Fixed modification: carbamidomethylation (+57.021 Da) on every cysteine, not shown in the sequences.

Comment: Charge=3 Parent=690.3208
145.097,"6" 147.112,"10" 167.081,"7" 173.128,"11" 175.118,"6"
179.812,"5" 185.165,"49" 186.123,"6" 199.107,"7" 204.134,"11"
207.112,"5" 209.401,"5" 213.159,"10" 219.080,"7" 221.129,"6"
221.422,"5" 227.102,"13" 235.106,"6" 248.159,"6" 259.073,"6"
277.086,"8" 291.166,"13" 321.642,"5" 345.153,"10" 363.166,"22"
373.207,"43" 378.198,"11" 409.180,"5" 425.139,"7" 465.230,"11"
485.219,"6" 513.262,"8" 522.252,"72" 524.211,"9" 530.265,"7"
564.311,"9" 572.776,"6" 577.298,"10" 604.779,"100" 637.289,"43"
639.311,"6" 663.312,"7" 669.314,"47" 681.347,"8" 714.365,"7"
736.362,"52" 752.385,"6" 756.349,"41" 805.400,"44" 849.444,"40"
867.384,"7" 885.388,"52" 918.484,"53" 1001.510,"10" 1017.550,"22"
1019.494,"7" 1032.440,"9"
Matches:
#1 IVDGHDVISTM[Oxidation]ESFGSSSGK (confidence 99%)
Bonds covered: 14 of 19
Protein match: Peptidyl-prolyl cis-trans isomerase (TRIADDRAFT_35865, B3RVS0)
Residues: 132-151
Residues whose order the peaks leave open: I1-V2, D3-D6, S9-T10
Ions assigned: y1 (147.112) | y2 (204.134) | y3 (291.166) | y4 (378.198) | y5 (465.230) | y6 (522.252) | y7 (669.314) | y8 (756.349) | y9 (885.388) | y10 (1032.440) | b2 (213.159) | b6 (637.289) | b7 (736.362) | b8 (849.444) | y2-H2O (186.123) | y9-H2O (867.384) | a2 (185.165) | internal-M[Oxidation]E-H2O (259.073) | internal-M[Oxidation]E (277.086) | internal-VDGH (409.180) | internal-DGHD (425.139)
Likely interfering peptide: FSQVLSNNLETK, charge 2, m/z 690.36; its peaks: b2 (235.106) | y2 (248.159) | b3 (363.166) | y7 (805.400) | y8 (918.484) | y9 (1017.550)

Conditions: Sample origin: Trichoplax sp. H2. The sample: material: whole animals. Digest: trypsin. The measurements used Q Exactive as the mass spectrometer and HCD for fragmentation.